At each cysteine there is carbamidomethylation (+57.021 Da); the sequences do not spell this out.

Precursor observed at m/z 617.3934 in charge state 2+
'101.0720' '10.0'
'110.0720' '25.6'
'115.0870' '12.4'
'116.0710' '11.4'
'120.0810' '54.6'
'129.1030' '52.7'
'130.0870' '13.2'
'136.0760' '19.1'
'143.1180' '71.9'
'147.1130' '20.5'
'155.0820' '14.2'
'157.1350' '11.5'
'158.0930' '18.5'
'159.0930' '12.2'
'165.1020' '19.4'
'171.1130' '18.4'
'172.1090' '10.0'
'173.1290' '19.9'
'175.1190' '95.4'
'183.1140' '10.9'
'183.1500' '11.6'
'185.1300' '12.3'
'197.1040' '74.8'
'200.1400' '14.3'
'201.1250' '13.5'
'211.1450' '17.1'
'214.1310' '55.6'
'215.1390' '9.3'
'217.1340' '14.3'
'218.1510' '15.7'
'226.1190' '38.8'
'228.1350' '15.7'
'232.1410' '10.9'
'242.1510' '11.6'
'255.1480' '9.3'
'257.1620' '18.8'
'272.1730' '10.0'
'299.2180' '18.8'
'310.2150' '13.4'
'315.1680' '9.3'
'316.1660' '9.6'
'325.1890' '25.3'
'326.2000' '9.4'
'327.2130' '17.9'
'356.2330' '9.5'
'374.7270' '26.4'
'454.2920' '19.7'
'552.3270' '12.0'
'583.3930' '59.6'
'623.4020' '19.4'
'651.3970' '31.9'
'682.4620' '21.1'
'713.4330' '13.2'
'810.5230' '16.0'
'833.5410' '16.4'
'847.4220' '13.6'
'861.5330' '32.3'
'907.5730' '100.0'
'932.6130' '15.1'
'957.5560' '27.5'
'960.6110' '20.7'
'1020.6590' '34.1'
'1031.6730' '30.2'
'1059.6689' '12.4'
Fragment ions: 175.1190: y1 +R; 583.3930: y5; 682.4620: y6 +V; 810.5230: y7 +Q; 907.5730: y8 +P; 454.2920: y8^2+; 1020.6590: y9 +L; 214.1310: b2 +GR; 327.2130: b3 +L; 552.3270: b5 +PQ; 651.3970: b6 +V; 326.2000: b6^2+; 374.7270: b7^2+ +P; 861.5330: b8 +I; 960.6110: b9 +V; 1059.6689: b10 +V; 158.0930: y1-17; 257.1620: y2-17; 356.2330: y3-17; 197.1040: b2-17; 299.2180: a3; 623.4020: a6; 833.5410: a8; 1031.6730: a10; 183.1500: int(LP-28); 200.1400: int(QV-28); 211.1450: int(LP); 226.1190: int(PQ); 228.1350: int(QV); 310.2150: int(VPI); 325.1890: int(PQV); 101.0720: imm(Q)
Peptide: GRLPQVPIVVR
How sure: near certain, 99%
Close rivals: none
Formula: C56H100N18O13
Mass error: +0.4 ppm
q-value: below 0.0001
Protein's organism: Neurospora crassa

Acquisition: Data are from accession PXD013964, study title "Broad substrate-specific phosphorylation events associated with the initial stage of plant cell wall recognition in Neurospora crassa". Organism: Neurospora crassa. The protease used was trypsin. Instrument used: Q Exactive.